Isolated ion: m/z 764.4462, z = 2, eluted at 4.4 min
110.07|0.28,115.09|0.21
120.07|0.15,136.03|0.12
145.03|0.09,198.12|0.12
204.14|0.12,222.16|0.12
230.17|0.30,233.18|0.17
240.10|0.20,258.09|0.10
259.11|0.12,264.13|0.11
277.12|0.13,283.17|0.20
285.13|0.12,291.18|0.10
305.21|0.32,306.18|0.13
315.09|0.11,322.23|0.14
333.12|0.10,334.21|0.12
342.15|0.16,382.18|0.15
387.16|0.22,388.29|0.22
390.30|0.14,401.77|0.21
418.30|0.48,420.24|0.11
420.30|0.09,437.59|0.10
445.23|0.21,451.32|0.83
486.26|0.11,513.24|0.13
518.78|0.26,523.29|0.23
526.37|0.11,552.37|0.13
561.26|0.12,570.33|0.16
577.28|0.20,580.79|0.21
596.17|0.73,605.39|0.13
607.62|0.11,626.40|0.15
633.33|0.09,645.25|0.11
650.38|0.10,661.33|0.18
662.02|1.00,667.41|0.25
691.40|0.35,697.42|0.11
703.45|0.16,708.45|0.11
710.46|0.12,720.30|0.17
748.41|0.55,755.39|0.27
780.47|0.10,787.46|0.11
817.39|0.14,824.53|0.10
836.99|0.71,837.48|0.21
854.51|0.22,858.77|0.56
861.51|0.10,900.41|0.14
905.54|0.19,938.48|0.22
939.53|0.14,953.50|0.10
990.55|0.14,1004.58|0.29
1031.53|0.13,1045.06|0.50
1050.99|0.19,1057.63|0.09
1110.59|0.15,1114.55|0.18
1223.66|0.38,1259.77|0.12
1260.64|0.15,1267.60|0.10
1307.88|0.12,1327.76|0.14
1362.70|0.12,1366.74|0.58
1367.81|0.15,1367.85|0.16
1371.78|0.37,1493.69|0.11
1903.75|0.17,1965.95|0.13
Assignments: 451.32 -> y1, 748.41 -> b4, 418.30 -> b1, 305.21 -> tag ion, 1110.59 -> y7, 390.30 -> a1, 990.55 -> b6, 861.51 -> b5, 650.38 -> y3-NH3, 780.47 -> y4
Sequence: [TMTpro]-IESNLESK[TMTpro]
Est. probability: 90%
Molecular formula: C54[13C]14H116N12[15N]4O22 | Intensity explained: 14% | Cleavages seen: 5 of 7 | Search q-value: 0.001 | Source protein: Reticulon-4 (RTN4, Q9NQC3) | Position in protein: 412-419

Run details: This sample is of Homo sapiens origin. The sample: run type: fraction series; material: spinal cord tissue; extract: high-pH reversed-phase peptide fraction; fraction: 23. The protease here was trypsin. Fragmentation by HCD; spectra measured on Orbitrap Astral.